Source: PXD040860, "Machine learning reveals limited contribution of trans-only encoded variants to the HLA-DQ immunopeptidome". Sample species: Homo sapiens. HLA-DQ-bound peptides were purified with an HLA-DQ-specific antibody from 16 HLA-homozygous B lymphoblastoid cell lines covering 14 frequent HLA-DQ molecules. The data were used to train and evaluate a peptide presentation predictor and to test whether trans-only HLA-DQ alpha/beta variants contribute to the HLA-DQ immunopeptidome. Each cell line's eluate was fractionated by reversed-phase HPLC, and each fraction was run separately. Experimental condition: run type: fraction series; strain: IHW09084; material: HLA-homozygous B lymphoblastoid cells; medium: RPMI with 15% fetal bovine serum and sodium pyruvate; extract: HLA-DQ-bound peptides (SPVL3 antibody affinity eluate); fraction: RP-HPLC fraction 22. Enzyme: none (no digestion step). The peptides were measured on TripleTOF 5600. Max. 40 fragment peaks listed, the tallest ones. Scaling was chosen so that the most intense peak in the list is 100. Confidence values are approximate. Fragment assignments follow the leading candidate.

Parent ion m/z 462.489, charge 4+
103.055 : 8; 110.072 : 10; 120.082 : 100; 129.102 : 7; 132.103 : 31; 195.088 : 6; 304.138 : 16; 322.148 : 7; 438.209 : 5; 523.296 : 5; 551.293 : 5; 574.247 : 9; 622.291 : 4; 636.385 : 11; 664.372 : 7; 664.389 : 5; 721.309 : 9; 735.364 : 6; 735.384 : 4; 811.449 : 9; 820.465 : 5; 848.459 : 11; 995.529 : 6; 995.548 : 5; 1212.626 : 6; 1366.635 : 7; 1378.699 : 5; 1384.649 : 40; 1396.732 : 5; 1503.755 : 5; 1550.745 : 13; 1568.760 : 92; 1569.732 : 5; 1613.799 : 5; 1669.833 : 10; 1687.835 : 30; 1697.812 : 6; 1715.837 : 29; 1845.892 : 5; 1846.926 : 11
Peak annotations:
- 132.103: y1
- 322.148: b3
- 622.291: b6
- 735.384: b7
- 848.459: b8
- 995.529: b9
- 1396.732: b13
- 1568.760: b15
- 1715.837: b16
- 304.138: b3-H2O
- 1378.699: b13-H2O
- 1550.745: b15-H2O
- 1697.812: b16-H2O
- 820.465: a8
- 1687.835: a16
- 1846.926: precursor
- 195.088: int. HG
- 438.209: int. HGKD
- 110.072: H immonium
- 120.082: F immonium
Putative IDs: {"SPHGKDLLFKDSADGFL": "99%"}
Modified residues: none | Cleavages seen: 8 of 16 | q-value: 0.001 | Protein match: Serotransferrin (TF, Q29443) | Residues: 310-326 | Protein's organism: Bos taurus | Precursor neutral mass: 1845.927 Da